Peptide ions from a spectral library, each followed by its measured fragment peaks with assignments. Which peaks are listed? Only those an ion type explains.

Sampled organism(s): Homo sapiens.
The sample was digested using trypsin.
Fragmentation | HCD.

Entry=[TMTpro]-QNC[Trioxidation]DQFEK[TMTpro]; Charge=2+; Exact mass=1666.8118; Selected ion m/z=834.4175
305.215 = 0.41 [cleaved tag], 405.280 = 0.22 [a1], 433.275 = 0.81 [b1], 451.321 = 1.00 [y1], 519.322 = 0.15 [a2], 547.316 = 0.70 [b2],
562.354 = 0.11 [y2-H2O], 580.363 = 0.79 [y2], 680.303 = 0.07 [b3-H2O], 681.285 = 0.12 [b3-NH3], 698.312 = 0.06 [b3], 727.431 = 0.43 [y3],
796.309 = 0.11 [b4-NH3], 813.337 = 0.31 [b4], 837.481 = 0.09 [y4-H2O], 838.464 = 0.21 [y4-NH3], 855.490 = 0.26 [y4], 952.512 = 0.05 [y5-H2O],
970.515 = 0.49 [y5], 1088.470 = 0.18 [b6], 1217.512 = 0.17 [b7], 1235.559 = 0.06 [y7]
ID confidence: good

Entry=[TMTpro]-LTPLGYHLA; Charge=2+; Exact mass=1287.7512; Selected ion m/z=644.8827
110.071 = 1.00 [H immonium], 136.075 = 0.24 [Y immonium], 203.139 = 0.01 [y2], 223.155 = 0.07 [internal-HL-CO], 251.150 = 0.10 [internal-HL], 268.165 = 0.02 [internal-PLG],
273.134 = 0.02 [internal-YH-CO], 301.129 = 0.03 [internal-YH], 305.215 = 0.03 [cleaved tag], 340.198 = 0.07 [y3], 358.151 = 0.02 [internal-GYH], 390.305 = 0.02 [a1],
418.299 = 0.12 [b1], 491.352 = 0.01 [a2], 501.337 = 0.03 [b2-H2O], 519.347 = 0.26 [b2], 534.811 = 0.01 [b7-H2O++], 543.817 = 0.03 [b7++],
560.281 = 0.01 [y5], 568.286 = 0.01 [internal-PLGYH], 701.489 = 0.03 [a4], 729.483 = 0.08 [b4], 770.417 = 0.03 [y7], 786.504 = 0.36 [b5],
921.573 = 0.16 [a6], 949.567 = 0.29 [b6]
ID confidence: firm

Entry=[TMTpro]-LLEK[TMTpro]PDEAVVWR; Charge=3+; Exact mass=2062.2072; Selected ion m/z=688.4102
159.091 = 0.26 [W immonium], 175.119 = 0.80 [y1], 305.215 = 0.42 [cleaved tag], 344.170 = 0.19 [y2-NH3], 361.197 = 0.12 [y2], 390.304 = 0.19 [a1],
413.166 = 0.13 [internal-PDEA], 418.299 = 0.54 [b1], 460.266 = 0.13 [y3], 531.382 = 0.24 [b2], 546.867 = 0.38 [b4++], 630.371 = 0.39 [y5],
652.906 = 0.19 [b6++], 660.424 = 0.29 [b3], 702.401 = 0.14 [y9++], 717.434 = 0.17 [b7++], 752.947 = 0.35 [b8++], 759.412 = 1.00 [y6],
802.480 = 0.23 [b9++], 823.462 = 0.17 [y11++], 971.491 = 0.88 [y8], 1532.846 = 0.11 [y10]
ID confidence: firm

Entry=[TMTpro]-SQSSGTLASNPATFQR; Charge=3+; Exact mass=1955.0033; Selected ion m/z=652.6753
141.102 = 0.05 [internal-PA-CO], 159.076 = 0.06 [internal-GT], 169.097 = 0.06 [internal-PA], 175.119 = 0.22 [y1], 202.082 = 0.04 [internal-SN], 252.134 = 0.04 [internal-PAT-H2O],
270.145 = 0.05 [internal-PAT], 276.134 = 0.04 [internal-FQ], 286.151 = 0.08 [y2-NH3], 303.178 = 0.09 [y2], 305.216 = 0.04 [cleaved tag], 360.196 = 0.14 [y6++],
392.248 = 0.10 [b1], 433.219 = 0.05 [y3-NH3], 450.246 = 0.09 [y3], 520.306 = 0.24 [b2], 551.292 = 0.19 [y4], 589.328 = 0.12 [b3-H2O],
607.337 = 0.25 [b3], 622.330 = 0.15 [y5], 676.359 = 0.07 [b4-H2O], 694.369 = 0.20 [b4], 702.357 = 0.10 [y6-NH3], 719.382 = 1.00 [y6],
733.380 = 0.05 [b5-H2O], 751.390 = 0.31 [b5], 816.403 = 0.06 [y7-NH3], 824.443 = 0.12 [a6], 833.424 = 0.20 [y7], 834.427 = 0.59 [b6-H2O],
852.438 = 0.56 [b6], 903.428 = 0.05 [y8-NH3], 920.456 = 0.45 [y8], 965.525 = 0.07 [b7], 973.481 = 0.04 [y9-H2O], 974.472 = 0.07 [y9-NH3],
991.493 = 0.36 [y9], 1036.562 = 0.05 [b8], 1104.579 = 0.08 [y10]
ID confidence: firm